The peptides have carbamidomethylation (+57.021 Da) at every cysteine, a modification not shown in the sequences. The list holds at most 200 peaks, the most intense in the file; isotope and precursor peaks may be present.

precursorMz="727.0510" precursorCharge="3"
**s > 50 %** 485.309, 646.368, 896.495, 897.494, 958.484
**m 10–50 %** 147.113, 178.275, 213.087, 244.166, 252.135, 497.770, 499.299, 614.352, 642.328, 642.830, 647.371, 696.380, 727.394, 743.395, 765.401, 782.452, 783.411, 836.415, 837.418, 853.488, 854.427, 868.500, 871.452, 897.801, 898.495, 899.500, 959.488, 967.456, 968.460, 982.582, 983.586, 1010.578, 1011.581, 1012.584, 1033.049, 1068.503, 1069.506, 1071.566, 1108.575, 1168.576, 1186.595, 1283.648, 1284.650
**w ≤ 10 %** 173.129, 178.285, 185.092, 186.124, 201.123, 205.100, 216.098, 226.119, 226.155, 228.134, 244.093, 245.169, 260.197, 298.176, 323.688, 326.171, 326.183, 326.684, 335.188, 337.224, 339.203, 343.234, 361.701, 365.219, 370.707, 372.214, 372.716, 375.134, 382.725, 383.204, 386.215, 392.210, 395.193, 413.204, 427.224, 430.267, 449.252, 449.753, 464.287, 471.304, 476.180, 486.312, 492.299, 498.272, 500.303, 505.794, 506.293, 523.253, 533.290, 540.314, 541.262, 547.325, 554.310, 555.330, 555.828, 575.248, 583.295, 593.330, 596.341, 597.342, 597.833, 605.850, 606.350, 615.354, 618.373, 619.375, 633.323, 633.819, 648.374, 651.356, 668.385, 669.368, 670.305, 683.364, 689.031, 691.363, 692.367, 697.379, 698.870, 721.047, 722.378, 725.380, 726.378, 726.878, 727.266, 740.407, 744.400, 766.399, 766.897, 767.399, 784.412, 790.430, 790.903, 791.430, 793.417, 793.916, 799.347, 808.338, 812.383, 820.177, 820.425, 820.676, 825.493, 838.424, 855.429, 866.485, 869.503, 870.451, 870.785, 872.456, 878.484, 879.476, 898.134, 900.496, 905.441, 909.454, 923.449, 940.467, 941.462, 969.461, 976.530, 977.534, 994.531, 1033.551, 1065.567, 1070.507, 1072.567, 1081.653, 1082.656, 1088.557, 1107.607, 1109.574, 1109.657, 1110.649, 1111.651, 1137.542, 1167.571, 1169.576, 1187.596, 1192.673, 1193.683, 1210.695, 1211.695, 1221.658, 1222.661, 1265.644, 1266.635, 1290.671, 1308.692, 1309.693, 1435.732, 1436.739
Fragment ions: 896.495 is b8; 897.494 is b8 iso1; 485.309 is y4; 958.484 is y8; 1283.648 is y11; 642.328 is y11++; 898.495 is b8 iso2; 1108.575 is b10; 743.395 is y6; 868.500 is a8; 213.087 is internal PD; 783.411 is b7; 871.452 is y7; 1284.650 is y11 iso1; 765.401 is b7-H2O; 642.830 is y11++ iso1; 614.352 is y5; 959.488 is y8 iso1; 1186.595 is y10; 1071.566 is y9; 1168.576 is y10-H2O; 696.380 is b6; 147.113 is y1; 854.427 is y7-NH3; 899.500 is b8 iso3; 1033.049 is y18++; 766.399 is b7-H2O iso1; 326.171 is internal LPD; 596.341 is y5-H2O; 869.503 is a8 iso1; 226.119 is internal PQ; 486.312 is y4 iso1; 1221.658 is b11; 1033.551 is y18++ iso1; 413.204 is internal SLPD; 633.323 is y11-H2O++; 1109.574 is b10 iso1; 201.123 is internal IS; 872.456 is y7 iso1; 784.412 is b7 iso1; 670.305 is internal PDLSQE; 744.400 is y6 iso1; 260.197 is y2; 767.399 is b7-H2O iso2; 1169.576 is y10-H2O iso1; 583.295 is b5; 1265.644 is y11-H2O; 941.462 is y8-NH3; 1187.596 is y10 iso1; 383.204 is b7-H2O++; 339.203 is internal PQL; 541.262 is internal PDLSQ; 216.098 is internal SQ; 427.224 is y7-H2O++; 940.467 is y8-H2O; 1072.567 is y9 iso1; 185.092 is internal PS; 879.476 is b8-NH3; 669.368 is internal PSRQIS; 668.385 is a6; 698.870 is y12++; 1308.692 is b12; 855.429 is y7-NH3 iso1; 725.380 is y6-H2O; 976.530 is b9-NH3; 597.342 is y5-H2O iso1; 298.176 is internal SLP; 977.534 is b9-NH3 iso1; 1222.661 is b11 iso1; 697.379 is b6 iso1; 173.129 is internal IS-CO; 1290.671 is b12-H2O; 392.210 is b7++; 878.484 is b8-H2O; 721.047 is precursor-H2O+++; 689.031 is y18+++; 1309.693 is b12 iso1; 615.354 is y5 iso1
Sequence: (carb)-APSRQISLPDLSQEEPQLK
Est. probability: 0.75
Could also be: another sequence or form (0.25)

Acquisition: The study's record names Homo sapiens and Mus musculus. The sample: genotype: JMJD5 wild type. Digestion of the proteins employed trypsin. Fragmentation was carried out by HCD, with Orbitrap Fusion Lumos as the instrument.